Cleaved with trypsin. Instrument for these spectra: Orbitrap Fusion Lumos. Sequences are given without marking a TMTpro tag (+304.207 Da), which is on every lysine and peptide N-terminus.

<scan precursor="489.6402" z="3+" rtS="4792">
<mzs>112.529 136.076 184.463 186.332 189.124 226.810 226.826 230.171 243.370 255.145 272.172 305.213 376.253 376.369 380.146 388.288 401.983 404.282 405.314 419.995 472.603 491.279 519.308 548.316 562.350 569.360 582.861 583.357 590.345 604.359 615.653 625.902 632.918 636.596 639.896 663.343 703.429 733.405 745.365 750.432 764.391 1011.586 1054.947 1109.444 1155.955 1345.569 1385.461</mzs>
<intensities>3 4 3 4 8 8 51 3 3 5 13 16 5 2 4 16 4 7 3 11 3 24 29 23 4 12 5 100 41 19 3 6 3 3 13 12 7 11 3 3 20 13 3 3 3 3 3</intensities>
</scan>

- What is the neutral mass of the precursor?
  With 1.00728 as the proton mass, (m/z − 1.00728) × 3 = 1465.899 Da.

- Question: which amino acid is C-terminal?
  Residue: glycine (G).

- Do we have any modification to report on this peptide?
  None to report.

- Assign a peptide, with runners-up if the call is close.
  ADLEKILG
Conf.: 0.99
Other possibilities: none

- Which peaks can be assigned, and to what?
  583.357 is b5++, 491.279 is b2, 604.359 is b3, 305.213 is tag ion, 639.896 is b6++, 733.405 is b4, 189.124 is y2, 376.253 is b1
Likely interfering peptide: VDAITDYLPR (3+, m/z 489.61): 272.172 is y2, 519.308 is b2, 548.316 is y4, 590.345 is b3, 663.343 is y5, 703.429 is b4, 764.391 is y6